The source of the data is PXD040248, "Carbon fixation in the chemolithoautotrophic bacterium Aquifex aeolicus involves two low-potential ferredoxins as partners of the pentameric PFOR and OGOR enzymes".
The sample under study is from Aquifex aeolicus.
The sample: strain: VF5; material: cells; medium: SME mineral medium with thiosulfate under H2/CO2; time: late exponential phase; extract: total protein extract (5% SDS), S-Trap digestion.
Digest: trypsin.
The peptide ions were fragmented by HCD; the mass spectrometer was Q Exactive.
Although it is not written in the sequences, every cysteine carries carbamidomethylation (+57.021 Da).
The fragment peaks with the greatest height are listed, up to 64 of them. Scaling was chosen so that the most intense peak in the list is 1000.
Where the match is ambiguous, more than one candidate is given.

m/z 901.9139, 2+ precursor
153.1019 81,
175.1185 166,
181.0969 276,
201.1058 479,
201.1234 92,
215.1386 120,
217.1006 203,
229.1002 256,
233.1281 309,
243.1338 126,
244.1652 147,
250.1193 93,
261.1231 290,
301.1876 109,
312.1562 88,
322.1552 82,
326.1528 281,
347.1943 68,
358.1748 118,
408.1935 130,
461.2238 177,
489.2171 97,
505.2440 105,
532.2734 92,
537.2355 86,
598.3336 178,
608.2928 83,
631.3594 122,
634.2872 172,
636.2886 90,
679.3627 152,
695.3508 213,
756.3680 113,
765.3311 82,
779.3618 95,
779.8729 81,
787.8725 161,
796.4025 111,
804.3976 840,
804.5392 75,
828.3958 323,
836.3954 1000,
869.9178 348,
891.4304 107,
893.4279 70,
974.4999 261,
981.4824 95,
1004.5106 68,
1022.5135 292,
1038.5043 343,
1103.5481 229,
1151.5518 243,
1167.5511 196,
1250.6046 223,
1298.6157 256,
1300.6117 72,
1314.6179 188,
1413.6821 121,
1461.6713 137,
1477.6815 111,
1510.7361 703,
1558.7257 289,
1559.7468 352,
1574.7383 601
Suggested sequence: MPPYFEGGQTPLYM(ox)R (confidence 99%)
Modifications: oxidation on M14; Theoretical neutral mass: 1801.8168 Da; Matched intensity: 61%; Neutral mass: 1801.813 Da
Fragment annotation:
836.40 → y14^2
804.40 → y14-CH4SO^2
1510.74 → y13-CH4SO
1574.74 → y13
201.11 → a2
869.92 → precursor-CH4SO^2
1038.50 → y9
326.15 → b3
974.50 → y9-CH4SO
229.10 → b2
1103.55 → y10-CH4SO
695.35 → y5
1167.55 → y10
1314.62 → y11
461.22 → a4
634.29 → int(PPYFE)
175.12 → y1
787.87 → y13^2
408.19 → int(PYF)
631.36 → y5-CH4SO
1413.68 → y12-CH4SO
358.17 → int(PPY)
796.40 → y6
1477.68 → y12
505.24 → int(PPYF)
489.22 → b4
981.48 → y8
636.29 → b5
537.24 → int(PYFE)
608.29 → a5
322.16 → y2
765.33 → b6
1300.61 → b12-H2O